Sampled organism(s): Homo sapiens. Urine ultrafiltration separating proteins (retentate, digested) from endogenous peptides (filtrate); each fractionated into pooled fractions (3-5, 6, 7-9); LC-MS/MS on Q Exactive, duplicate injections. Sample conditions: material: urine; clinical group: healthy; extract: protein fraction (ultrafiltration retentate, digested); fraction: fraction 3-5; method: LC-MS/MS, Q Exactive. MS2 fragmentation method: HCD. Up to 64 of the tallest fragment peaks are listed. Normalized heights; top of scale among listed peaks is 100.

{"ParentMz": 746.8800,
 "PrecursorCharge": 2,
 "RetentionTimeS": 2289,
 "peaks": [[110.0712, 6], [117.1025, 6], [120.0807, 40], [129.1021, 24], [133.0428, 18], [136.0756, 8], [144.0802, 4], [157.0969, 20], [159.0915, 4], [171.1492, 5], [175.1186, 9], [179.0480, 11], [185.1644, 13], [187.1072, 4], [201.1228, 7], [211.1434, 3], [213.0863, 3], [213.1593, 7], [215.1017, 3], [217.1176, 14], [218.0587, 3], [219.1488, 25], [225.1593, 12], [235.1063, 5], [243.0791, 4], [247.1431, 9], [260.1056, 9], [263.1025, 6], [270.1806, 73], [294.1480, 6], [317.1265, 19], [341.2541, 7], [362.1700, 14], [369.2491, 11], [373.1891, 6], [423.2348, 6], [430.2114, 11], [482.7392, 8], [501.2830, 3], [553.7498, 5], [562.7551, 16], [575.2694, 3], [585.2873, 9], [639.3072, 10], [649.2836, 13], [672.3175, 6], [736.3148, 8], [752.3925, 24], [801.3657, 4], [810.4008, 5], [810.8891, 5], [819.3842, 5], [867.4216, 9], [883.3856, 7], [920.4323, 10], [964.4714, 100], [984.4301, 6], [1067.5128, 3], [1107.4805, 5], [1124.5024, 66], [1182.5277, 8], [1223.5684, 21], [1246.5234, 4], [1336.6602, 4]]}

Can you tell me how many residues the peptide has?
13 residues long.

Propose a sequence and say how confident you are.
GVLVC(+57.02)PDLSEFTR (99%)

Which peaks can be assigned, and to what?
y1 = 175.1186, y3 = 423.2348, y5 = 639.3072, y6 = 752.3925, y7 = 867.4216, y8 = 964.4714, y8 2+ = 482.7392, y9 = 1124.5024, y9 2+ = 562.7551, y10 = 1223.5684, y11 = 1336.6602, b2 = 157.0969, b3 = 270.1806, b4 = 369.2491, y9-NH3 = 1107.4805, y9-H2O 2+ = 553.7498, a2 = 129.1021, a4 = 341.2541, internal VL-CO = 185.1644, internal LS = 201.1228, internal PD = 213.0863, internal VL = 213.1593, internal VC(+57.02) = 260.1056, internal LVC(+57.02) = 373.1891, immonium F = 120.0807, immonium C(cam) = 133.0428

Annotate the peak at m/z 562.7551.
m/z 562.7551 represents y9 2+, namely the last 9 residues (CPDLSEFTR), charge 2+.

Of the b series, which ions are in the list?
b2, b3 and b4.

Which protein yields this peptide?
Interleukin-1 receptor type 2 (IL1R2, P27930), residues 148 to 160.

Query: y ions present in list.
y1, y3, y5, y6, y7, y8, y9, y10 and y11.